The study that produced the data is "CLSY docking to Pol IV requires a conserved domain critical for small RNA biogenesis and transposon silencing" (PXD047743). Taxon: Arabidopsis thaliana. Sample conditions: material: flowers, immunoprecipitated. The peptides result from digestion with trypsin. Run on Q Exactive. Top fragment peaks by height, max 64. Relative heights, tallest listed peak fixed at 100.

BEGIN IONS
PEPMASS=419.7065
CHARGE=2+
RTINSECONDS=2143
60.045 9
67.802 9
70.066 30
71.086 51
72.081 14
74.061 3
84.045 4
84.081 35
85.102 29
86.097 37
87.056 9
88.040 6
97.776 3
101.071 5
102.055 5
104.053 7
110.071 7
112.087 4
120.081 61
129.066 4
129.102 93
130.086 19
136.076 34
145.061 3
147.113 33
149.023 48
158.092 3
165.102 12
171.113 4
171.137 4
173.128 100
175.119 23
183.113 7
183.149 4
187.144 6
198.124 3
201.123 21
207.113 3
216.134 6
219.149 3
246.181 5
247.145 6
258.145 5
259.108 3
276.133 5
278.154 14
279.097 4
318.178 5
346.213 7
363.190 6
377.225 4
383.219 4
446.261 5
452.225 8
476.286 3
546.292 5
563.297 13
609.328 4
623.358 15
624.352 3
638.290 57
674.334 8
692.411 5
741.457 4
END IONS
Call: SLGENYR (prob. 80%)
Observed mass: 837.398 Da
Annotation: 60.045: a(1)+, 84.045: imm E-H2O, 86.097: imm L/I, 87.056: imm N, 102.055: imm E, 112.087: imm R-NH3, 136.076: imm Y, 158.092: y(1)-NH3+, 173.128: a(2)+, 175.119: y(1)+, 183.113: b(2)-H2O+, 201.123: b(2)+, 258.145: b(3)+, 452.225: y(3)+, 638.290: y(5)+